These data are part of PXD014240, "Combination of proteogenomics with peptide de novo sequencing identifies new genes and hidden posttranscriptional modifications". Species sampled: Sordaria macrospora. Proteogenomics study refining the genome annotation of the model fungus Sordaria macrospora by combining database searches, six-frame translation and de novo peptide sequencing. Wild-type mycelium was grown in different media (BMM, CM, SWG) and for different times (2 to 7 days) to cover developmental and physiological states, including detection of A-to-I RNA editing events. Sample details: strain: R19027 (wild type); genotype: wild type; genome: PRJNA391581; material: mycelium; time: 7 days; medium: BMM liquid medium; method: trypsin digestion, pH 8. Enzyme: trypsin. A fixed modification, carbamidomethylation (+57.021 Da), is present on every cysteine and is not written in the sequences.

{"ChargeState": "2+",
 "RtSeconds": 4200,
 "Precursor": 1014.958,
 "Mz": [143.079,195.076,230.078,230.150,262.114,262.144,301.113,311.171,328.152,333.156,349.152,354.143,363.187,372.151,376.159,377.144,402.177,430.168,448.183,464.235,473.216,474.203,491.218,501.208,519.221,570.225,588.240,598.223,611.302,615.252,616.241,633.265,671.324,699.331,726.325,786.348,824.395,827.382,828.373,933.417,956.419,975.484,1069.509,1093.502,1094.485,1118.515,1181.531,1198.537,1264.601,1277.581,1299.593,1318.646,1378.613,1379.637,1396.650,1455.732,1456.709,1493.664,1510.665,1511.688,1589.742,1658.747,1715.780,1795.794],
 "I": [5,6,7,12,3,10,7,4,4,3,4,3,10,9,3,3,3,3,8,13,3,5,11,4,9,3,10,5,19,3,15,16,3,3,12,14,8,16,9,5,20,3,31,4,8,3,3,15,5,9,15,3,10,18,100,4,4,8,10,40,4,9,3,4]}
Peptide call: AADGGFNPTELETDFTTKN[Deamidated]
Estimated confidence: 99%
Runners-up: none
Elemental formula: C87H129N21O35
Theoretical neutral mass: 2027.8960 Da
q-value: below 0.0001
Protein match: DUF7871 domain-containing protein (SMACR_00721, A0A8S9A3T3)
Position in protein: 94-112
Species: Sordaria macrospora
Residues the ladder does not order: D3-G5, K18-N19
What each peak is: {"b2": 143.079, "internal DGG": 230.078, "internal TK": 230.150, "y2": 262.144, "internal ADGG": 301.113, "internal PTE": 328.152, "b5-H2O": 354.143, "y3": 363.187, "b5": 372.151, "internal GGFN": 376.159, "internal DGGF": 377.144, "y4": 464.235, "b6-H2O": 501.208, "b6": 519.221, "y5": 611.302, "b7-H2O": 615.252, "b7-NH3": 616.241, "b7": 633.265, "internal PTELET": 671.324, "y6": 726.325, "y7": 827.382, "y8": 956.419, "y9": 1069.509, "y10-NH3": 1181.531, "y10": 1198.537, "y11": 1299.593, "y12-H2O": 1378.613, "y12-NH3": 1379.637, "y12": 1396.650, "y13-NH3": 1493.664, "y13": 1510.665}